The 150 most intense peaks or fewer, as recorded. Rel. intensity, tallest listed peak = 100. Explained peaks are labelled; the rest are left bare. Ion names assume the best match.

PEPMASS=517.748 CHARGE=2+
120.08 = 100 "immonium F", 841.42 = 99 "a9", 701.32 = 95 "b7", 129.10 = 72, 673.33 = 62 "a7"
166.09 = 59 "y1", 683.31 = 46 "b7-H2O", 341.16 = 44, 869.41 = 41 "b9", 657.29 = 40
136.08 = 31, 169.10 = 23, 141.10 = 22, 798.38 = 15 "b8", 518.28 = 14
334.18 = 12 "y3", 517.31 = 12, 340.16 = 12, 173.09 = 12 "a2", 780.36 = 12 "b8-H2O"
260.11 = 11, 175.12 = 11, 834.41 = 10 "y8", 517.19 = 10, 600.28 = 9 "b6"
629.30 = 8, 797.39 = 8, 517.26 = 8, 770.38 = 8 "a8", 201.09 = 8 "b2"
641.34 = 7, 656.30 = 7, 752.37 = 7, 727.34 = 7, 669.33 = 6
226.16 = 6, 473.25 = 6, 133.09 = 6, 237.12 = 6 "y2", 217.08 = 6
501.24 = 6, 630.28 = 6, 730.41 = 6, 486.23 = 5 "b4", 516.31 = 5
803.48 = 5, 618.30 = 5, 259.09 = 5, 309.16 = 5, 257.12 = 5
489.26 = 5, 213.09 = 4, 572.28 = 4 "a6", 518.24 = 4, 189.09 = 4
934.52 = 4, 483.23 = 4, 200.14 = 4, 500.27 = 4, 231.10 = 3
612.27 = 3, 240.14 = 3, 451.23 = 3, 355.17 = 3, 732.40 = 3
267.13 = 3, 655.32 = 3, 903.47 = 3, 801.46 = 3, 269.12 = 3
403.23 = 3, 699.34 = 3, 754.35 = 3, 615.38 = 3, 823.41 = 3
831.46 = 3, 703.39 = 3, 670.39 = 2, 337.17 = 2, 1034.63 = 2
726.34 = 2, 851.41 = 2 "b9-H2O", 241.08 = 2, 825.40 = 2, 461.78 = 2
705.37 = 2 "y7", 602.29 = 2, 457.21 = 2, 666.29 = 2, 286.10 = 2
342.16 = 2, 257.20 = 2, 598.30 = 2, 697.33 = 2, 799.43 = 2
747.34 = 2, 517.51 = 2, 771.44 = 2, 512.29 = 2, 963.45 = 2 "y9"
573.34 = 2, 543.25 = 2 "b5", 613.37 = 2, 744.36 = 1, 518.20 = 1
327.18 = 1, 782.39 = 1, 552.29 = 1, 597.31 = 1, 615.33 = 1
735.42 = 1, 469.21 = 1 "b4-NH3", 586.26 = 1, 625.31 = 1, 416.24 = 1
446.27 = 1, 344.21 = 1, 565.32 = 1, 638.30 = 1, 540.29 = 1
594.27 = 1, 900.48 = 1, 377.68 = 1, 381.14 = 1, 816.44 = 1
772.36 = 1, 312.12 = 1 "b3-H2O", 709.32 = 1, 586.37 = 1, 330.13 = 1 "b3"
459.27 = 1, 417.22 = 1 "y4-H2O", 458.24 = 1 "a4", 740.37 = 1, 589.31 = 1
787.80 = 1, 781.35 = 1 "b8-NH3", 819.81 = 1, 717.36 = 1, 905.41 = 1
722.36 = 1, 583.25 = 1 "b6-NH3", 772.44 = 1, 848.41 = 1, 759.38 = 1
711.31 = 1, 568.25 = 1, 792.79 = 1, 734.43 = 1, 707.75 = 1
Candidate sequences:
- AEERGGTPAF [high, 99%]
Modified residues: none | Formula: C44H67N13O16 | Calculated monoisotopic mass: 1033.4829 Da | Explained intensity: 51% | Cleavages seen: 9 of 9

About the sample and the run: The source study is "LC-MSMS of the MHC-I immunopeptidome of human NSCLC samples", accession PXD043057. The sample under study is from Homo sapiens. Conditions of this sample: material: lung tumor tissue; clinical group: non-small cell lung carcinoma; extract: MHC class I immunoprecipitation (W6/32), eluted peptides. The peptides were not produced by a protease digestion step. Instrument: orbitrap.